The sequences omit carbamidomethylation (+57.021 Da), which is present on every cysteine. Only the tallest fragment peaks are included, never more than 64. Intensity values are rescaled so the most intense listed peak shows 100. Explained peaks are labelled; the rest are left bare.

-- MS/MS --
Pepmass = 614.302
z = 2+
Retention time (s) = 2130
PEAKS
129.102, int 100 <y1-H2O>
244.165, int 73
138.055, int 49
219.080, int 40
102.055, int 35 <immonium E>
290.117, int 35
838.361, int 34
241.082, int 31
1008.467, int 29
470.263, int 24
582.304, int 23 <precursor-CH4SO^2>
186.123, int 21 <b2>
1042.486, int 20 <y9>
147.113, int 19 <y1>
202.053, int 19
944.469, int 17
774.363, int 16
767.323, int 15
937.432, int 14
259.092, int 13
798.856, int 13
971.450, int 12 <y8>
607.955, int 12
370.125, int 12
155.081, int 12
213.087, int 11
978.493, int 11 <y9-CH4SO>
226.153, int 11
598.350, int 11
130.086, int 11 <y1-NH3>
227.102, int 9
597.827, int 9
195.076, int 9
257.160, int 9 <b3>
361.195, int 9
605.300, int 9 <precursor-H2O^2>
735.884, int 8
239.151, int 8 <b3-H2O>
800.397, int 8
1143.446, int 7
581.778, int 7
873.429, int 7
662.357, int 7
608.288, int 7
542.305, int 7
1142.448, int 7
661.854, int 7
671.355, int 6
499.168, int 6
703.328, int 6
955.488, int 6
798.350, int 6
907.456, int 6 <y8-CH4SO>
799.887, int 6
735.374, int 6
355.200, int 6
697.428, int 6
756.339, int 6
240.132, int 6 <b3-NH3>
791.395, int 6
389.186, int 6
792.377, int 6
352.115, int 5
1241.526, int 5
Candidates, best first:
1. GKASQEFM(ox)SVK - probable, 90%
Share of listed intensity explained: 30%; From protein: Na(+)-translocating NADH-quinone reductase subunit A (nqrA, A0A139L7E0); Residues: 17-27; Organism: Bacteroides intestinalis; Observed mass: 1226.589 Da
Probable co-eluting peptide: AM(ox)AVASEQEM(ox)K, charge 2, m/z 613.77; its peaks: b2 (219.080), b3 (290.117), b4 (389.186), y6 (767.323), y7 (838.361), y8 (937.432), y9 (1008.467)

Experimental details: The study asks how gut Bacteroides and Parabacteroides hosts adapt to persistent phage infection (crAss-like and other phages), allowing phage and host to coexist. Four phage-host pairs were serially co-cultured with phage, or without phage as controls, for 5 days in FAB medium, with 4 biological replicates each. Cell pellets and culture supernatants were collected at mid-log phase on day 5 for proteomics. The digesting enzyme was trypsin. Precursors were fragmented using HCD; instrument: Orbitrap Exploris 480.